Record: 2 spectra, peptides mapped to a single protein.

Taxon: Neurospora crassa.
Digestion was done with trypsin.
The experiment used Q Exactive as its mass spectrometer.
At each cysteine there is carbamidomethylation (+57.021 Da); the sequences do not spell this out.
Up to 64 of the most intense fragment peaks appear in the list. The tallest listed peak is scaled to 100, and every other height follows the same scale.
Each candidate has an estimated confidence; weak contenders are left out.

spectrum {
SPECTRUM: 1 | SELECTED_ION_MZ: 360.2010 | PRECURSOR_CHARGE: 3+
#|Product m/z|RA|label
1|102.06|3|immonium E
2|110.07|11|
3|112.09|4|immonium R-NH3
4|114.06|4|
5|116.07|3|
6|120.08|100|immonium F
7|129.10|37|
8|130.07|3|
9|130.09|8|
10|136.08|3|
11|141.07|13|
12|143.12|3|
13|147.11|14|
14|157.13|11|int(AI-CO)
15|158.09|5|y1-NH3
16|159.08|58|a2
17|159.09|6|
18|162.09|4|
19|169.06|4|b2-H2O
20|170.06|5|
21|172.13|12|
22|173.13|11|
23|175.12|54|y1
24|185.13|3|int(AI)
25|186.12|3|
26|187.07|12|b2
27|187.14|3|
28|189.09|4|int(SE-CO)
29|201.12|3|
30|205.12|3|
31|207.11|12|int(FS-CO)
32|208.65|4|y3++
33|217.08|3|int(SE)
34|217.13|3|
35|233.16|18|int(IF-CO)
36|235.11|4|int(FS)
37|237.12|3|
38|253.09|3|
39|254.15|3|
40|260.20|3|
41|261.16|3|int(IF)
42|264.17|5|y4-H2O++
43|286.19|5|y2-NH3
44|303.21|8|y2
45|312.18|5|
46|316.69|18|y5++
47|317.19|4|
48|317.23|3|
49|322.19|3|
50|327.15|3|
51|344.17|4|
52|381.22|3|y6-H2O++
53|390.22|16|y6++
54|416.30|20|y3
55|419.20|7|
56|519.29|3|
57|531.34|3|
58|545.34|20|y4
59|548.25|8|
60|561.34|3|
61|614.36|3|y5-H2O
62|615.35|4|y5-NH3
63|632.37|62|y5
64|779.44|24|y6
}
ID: DAIFSELKR, confident, 99%

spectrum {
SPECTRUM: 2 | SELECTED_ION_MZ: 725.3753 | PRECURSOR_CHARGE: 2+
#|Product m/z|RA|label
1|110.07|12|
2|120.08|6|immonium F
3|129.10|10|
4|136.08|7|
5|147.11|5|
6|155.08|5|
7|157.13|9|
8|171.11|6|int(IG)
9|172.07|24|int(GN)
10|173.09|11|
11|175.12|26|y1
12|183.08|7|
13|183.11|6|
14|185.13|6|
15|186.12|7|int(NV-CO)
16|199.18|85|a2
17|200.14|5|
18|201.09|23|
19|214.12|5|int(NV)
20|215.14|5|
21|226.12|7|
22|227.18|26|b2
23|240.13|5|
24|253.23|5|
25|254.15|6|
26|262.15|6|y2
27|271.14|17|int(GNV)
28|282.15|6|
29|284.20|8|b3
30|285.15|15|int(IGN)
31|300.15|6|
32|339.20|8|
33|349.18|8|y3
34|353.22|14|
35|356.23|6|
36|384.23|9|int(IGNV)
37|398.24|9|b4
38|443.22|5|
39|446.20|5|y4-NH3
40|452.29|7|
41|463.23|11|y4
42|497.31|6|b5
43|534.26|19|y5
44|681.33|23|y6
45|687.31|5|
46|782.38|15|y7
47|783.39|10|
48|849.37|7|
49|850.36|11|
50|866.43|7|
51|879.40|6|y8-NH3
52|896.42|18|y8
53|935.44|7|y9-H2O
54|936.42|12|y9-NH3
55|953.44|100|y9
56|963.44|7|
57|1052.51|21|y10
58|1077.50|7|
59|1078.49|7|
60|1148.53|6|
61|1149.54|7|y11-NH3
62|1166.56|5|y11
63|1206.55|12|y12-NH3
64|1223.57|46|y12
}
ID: LIGNVGNTFANSSR, confident, 99%

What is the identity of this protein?
Rho-GTPase-activating protein 8 (NCU09537, Q7S2C4).

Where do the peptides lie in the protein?
LIGNVGNTFANSSR (271-284), DAIFSELKR (666-674).

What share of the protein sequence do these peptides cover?
The peptides include 23 of the 879 residues of the protein (3%).